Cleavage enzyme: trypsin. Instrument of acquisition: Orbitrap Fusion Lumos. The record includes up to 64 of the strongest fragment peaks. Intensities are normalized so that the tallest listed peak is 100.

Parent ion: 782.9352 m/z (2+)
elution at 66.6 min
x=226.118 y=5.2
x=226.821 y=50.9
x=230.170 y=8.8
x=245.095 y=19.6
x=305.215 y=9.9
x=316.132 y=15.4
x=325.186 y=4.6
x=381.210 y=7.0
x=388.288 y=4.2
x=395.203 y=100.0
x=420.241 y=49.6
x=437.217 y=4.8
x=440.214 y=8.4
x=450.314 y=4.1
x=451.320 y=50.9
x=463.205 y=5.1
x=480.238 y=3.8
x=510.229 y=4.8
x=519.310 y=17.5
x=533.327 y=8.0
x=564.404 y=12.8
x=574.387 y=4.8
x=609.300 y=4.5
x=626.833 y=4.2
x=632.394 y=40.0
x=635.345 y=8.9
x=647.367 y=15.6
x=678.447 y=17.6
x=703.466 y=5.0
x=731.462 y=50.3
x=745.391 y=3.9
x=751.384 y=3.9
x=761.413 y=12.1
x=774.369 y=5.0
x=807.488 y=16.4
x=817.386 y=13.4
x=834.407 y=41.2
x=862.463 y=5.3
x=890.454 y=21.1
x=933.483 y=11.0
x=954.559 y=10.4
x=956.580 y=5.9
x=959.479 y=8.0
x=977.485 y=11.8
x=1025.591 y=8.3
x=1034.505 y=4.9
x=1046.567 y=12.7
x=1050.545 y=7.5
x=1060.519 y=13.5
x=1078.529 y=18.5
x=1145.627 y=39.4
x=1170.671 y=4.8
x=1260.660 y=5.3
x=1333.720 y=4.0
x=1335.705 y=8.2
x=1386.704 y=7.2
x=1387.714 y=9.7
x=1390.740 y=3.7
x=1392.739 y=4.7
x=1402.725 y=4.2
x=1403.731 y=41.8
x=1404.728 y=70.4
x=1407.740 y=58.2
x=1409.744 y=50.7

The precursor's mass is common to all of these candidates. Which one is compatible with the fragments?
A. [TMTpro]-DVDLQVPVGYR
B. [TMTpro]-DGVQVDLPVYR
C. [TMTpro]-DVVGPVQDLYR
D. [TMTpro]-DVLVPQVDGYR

D
Matched fragment ions of the b and y series: 7 for A, 3 for B, 5 for C and 14 for D.

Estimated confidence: 99%
Fragment matches:
y3: 395.203
b4: 731.462
b1: 420.241
y7: 834.407
b3: 632.394
y10: 1145.627
b2: 519.310
y7-NH3: 817.386
y9: 1046.567
y8: 933.483
tag ion: 305.215
internal-PQVD: 440.214
b6: 956.580
a4: 703.466
b8: 1170.671
y4: 510.229
internal-VPQ: 325.186
y5: 609.300
b10: 1390.740
Probably mixed in: [TMTpro]-DLNNESTPM[Oxidation]AFENIK[TMTpro]/3 at m/z 783.07, with y1 451.320, b2 533.327, y2 564.404, b3 647.367, y3 678.447, b4 761.413, y4 807.488, b5 890.454, y5 954.559, b6 977.485, y6 1025.591, b7 1078.529